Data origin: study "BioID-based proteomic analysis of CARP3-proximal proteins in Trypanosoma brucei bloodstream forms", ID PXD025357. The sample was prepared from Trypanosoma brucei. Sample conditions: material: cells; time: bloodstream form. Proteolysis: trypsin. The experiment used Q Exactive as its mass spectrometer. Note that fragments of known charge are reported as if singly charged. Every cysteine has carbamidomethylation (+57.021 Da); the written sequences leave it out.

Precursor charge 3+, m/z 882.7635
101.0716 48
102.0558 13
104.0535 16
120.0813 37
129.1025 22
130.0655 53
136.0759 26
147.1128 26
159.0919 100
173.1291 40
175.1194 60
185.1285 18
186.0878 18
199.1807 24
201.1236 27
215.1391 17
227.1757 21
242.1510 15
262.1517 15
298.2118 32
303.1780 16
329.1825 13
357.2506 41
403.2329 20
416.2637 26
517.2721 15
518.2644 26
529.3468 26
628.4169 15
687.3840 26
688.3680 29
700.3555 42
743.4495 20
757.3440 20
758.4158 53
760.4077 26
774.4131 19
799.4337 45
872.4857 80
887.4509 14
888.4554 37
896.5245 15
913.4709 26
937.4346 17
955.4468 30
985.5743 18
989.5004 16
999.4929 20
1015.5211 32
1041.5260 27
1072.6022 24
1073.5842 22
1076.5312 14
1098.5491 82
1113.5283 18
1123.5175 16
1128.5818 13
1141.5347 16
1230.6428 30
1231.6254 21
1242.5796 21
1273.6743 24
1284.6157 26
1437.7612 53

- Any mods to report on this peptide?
  No.

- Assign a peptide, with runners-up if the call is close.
  LRGDEEGPTWTMNSSIEDVLLQR
Certainty: 0.99

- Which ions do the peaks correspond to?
  * 101.0716 = Q immonium
* 102.0558 = E immonium
* 104.0535 = M immonium
* 159.0919 = W immonium
* 175.1194 = y1
* 303.1780 = y2
* 416.2637 = y3
* 529.3468 = y4
* 628.4169 = y5
* 743.4495 = y6
* 757.3440 = b7
* 872.4857 = y7
* 937.4346 = b9-H2O
* 955.4468 = b9
* 985.5743 = y8
* 1072.6022 = y9
* 1113.5283 = a10
* 1123.5175 = b10-H2O
* 1141.5347 = b10
* 1242.5796 = b11
* 1273.6743 = y11

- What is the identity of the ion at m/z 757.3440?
  At m/z 757.3440 the ion is b7, which denotes the first 7 residues (LRGDEEG), charge 1+.